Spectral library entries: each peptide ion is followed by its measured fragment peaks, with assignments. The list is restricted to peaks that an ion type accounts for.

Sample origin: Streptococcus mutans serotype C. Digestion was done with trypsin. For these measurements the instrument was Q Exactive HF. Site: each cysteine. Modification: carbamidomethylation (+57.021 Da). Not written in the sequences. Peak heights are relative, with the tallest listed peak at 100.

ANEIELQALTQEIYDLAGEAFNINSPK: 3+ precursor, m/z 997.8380
243.13 <11%> = internal EI;
244.17 <20%> = y2;
258.11 <9%> = internal QE;
279.10 <7%> = internal YD;
298.10 <7%> = b3-17;
315.13 <37%> = b3;
331.20 <9%> = y3;
411.19 <6%> = b4-17;
428.22 <16%> = b4;
445.24 <19%> = y4;
557.26 <23%> = b5;
558.33 <7%> = y5;
670.34 <22%> = b6;
672.36 <28%> = y6;
798.39 <7%> = b7;
819.44 <24%> = y7;
869.44 <11%> = b8;
890.47 <37%> = y8;
982.52 <8%> = b9;
1076.54 <100%> = y10;
1083.58 <7%> = b10;
1147.57 <35%> = y11;
1340.65 <19%> = b12;
1375.67 <9%> = y13;
1538.73 <21%> = y14
Estimated confidence: firm, 99%

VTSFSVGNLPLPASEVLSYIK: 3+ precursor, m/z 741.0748
169.10 <13%> = internal PA;
172.07 <8%> = internal GN;
173.13 <14%> = a2;
183.11 <7%> = b2-18;
183.15 <19%> = internal LP-28;
201.12 <13%> = b2;
211.14 <11%> = internal LP;
256.13 <8%> = internal PAS;
260.20 <8%> = y2;
385.17 <13%> = internal PASE;
484.24 <12%> = internal PASEV;
504.24 <7%> = b5-18;
510.29 <18%> = y4;
553.81 <26%> = y10^2;
597.32 <10%> = internal PASEVL;
623.37 <17%> = y5;
722.44 <12%> = y6;
774.38 <7%> = b8-18;
792.39 <13%> = b8;
851.48 <9%> = y7;
888.45 <4%> = b9-17;
905.47 <25%> = b9;
938.52 <39%> = y8;
1009.56 <18%> = y9;
1106.61 <100%> = y10;
1219.69 <8%> = y11;
1316.74 <22%> = y12
Estimated confidence: firm, 99%